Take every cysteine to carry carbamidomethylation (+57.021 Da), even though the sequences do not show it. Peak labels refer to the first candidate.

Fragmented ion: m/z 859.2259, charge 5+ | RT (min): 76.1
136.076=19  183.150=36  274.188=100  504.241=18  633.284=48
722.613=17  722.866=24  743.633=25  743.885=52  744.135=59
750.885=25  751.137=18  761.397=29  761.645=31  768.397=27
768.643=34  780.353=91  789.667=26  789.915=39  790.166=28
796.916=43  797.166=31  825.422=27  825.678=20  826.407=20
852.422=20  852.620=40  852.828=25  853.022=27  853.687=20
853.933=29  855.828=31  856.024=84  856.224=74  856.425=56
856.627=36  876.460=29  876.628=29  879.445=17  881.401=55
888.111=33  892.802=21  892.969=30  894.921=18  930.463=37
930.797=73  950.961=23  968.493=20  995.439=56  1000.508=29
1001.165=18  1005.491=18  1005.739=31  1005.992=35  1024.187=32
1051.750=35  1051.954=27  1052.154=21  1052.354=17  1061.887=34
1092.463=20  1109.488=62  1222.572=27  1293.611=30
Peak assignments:
m/z 136.076: Imm-Y
m/z 274.188: y2
m/z 504.241: y4
m/z 633.284: y5
m/z 780.353: y6
m/z 855.828: parent-NH3⁵⁺
m/z 856.024: parent-NH3⁵⁺+i
m/z 856.224: parent-NH3⁵⁺+2i
m/z 856.425: parent-NH3⁵⁺+3i
m/z 881.401: y7
m/z 930.463: b23³⁺
m/z 930.797: b23³⁺+i
m/z 950.961: b16²⁺
m/z 995.439: y8
m/z 1000.508: b25³⁺
m/z 1024.187: b26³⁺
m/z 1061.887: b27³⁺
m/z 1092.463: y9-NH3
m/z 1109.488: y9
m/z 1222.572: y10
m/z 1293.611: y11
Interpretation: DRNAEAPQELRYNETLYQQRGKQPIALNNTFEDDVR
How sure: fairly high
Mods: none
Formula: C183H287N57O63
Theoretical neutral mass: 4291.1006 Da
Mass error: -1.7 ppm
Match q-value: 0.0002
Precursor neutral mass: 4291.093 Da
Order taken from the database: D1-L16, Y17-Q23, P24-I25, V35-R36

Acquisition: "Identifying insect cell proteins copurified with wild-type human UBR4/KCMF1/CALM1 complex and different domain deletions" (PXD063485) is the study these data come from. The biological material was derived from Trichoplusia ni. Conditions of this sample: strain: High Five cells; material: purified recombinant human UBR4/KCMF1/CALM1 complex with copurified insect proteins; extract: HisTrap affinity and size-exclusion purification. Digestion enzyme: Asp-N. Precursors were fragmented using HCD; instrument: Orbitrap Exploris 480.